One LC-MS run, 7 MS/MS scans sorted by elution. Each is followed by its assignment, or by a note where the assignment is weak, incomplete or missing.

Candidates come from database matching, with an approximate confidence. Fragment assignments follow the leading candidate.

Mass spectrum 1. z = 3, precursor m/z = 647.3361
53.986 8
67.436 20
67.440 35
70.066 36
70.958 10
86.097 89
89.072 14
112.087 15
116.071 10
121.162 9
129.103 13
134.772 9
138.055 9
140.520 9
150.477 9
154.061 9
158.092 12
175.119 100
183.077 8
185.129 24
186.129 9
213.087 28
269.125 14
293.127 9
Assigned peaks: no assignments
Ranked matches: no reliable match

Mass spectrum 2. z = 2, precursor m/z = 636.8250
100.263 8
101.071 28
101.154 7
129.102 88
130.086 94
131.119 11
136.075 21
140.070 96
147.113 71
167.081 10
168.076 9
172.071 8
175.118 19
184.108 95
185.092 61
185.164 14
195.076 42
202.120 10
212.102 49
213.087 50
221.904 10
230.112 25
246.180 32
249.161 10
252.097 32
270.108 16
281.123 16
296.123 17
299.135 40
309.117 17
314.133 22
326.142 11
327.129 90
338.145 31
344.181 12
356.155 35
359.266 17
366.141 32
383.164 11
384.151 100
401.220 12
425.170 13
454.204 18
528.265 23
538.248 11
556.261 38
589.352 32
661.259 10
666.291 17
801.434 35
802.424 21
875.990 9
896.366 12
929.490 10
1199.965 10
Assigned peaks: 147.113: y(1)+, 246.180: y(2)+, 359.266: y(3)+, 589.352: y(5)+, 801.434: y(7)+, 401.220: y(7)++, 929.490: y(9)+, 230.112: b(2)+, 129.102: y(1)-H2O+, 130.086: y(1)-NH3+, 344.181: y(6)-NH3++, 212.102: b(2)-H2O+, 213.087: b(2)-NH3+, 270.108: b(3)-NH3+, 326.142: b(4)-H2O+, 327.129: b(4)-NH3+, 383.164: b(5)-H2O+, 384.151: b(5)-NH3+, 454.204: b(6)-H2O+, 896.366: b(10)-H2O+, 101.071: a(1)+, 202.120: a(2)+, 172.071: GGG internal, 296.123: PDT-H2O internal, 314.133: PDT internal, 556.261: PDTEL internal
Ranked matches:
* QTGGGAPDTELVK, probability 99%
Backbone bonds with an ion: 7 of 12; Protein's organism: Priestia megaterium

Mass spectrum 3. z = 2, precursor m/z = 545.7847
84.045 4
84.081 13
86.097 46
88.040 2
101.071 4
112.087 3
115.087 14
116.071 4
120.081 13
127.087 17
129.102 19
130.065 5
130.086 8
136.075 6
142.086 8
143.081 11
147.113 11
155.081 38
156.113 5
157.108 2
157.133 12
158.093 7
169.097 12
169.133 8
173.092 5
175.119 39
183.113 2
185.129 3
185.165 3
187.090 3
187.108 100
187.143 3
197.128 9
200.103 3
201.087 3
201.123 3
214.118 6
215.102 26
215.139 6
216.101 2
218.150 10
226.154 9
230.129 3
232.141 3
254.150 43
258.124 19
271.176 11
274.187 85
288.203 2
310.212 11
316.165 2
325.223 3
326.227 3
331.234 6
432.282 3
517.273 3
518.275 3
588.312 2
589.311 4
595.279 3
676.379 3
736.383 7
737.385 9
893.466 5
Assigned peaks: no assignments
Ranked matches: no confident match

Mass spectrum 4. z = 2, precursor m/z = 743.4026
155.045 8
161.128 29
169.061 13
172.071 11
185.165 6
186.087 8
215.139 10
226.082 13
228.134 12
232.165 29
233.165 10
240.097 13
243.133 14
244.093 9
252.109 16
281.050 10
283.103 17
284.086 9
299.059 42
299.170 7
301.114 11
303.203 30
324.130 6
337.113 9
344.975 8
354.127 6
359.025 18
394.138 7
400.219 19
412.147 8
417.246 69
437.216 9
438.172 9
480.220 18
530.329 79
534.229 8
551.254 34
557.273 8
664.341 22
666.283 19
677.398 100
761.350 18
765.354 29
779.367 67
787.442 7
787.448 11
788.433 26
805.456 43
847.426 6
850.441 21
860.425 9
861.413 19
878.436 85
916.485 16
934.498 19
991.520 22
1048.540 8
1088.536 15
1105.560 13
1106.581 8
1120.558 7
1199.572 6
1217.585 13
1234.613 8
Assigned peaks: no assignments
Ranked matches: unknown

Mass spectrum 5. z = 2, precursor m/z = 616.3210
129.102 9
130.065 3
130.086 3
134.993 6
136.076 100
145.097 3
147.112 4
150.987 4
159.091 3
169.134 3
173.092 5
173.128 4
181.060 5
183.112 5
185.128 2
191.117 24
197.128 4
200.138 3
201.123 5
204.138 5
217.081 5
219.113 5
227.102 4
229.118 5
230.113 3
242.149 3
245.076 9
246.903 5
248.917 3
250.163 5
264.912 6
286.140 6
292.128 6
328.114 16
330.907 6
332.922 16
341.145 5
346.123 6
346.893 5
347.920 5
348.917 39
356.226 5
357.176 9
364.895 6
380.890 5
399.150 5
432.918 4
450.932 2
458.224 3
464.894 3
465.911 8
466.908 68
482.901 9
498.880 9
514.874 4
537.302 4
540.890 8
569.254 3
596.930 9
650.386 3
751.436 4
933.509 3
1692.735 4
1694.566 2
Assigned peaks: 147.112: y(1)+, 537.302: y(4)+, 650.386: y(5)+, 751.436: y(6)+, 219.113: b(2)+, 129.102: y(1)-H2O+, 130.086: y(1)-NH3+, 356.226: y(3)-H2O+, 191.117: a(2)+, 136.076: immonium Y
Ranked matches:
* AFFDTIYQVK, probability 85%
* something else, probability 15%
Backbone bonds with an ion: 5 of 9; Protein's organism: Priestia megaterium

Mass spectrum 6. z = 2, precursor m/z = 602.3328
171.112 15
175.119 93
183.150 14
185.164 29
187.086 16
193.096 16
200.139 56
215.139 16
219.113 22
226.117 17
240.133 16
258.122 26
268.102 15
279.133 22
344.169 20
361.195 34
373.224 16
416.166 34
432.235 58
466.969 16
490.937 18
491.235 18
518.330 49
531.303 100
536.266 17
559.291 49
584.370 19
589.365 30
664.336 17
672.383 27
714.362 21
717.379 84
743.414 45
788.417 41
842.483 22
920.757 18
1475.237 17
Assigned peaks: no assignments
Ranked matches: unidentified

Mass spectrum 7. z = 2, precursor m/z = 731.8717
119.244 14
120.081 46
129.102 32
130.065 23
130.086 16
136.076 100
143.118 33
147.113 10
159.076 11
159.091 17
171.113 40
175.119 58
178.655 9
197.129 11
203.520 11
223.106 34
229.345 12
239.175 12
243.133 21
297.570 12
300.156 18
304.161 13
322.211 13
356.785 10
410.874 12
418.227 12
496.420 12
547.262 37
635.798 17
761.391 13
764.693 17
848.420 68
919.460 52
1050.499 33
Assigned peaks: 175.119: y(1)+, 304.161: y(2)+, 547.262: y(4)+, 761.391: y(6)+, 848.420: y(7)+, 919.460: y(8)+, 1050.499: y(9)+, 171.113: b(2)+, 143.118: a(2)+, 159.076: AS internal, 243.133: IE internal, 300.156: GIE internal, 159.091: immonium W
Ranked matches:
* LGIEMASTLGWER, probability 99%
Backbone bonds with an ion: 8 of 12; Protein's organism: Priestia megaterium

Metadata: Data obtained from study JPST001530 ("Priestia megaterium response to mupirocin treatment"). Sample from Priestia megaterium NBRC 15308 = ATCC 14581. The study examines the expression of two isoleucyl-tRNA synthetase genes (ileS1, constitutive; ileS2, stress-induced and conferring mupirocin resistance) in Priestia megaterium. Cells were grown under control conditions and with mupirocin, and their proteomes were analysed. Proteomic analysis of Priestia megaterium cells on a Q Exactive mass spectrometer. Digestion: trypsin. The instrument in this experiment was Q Exactive.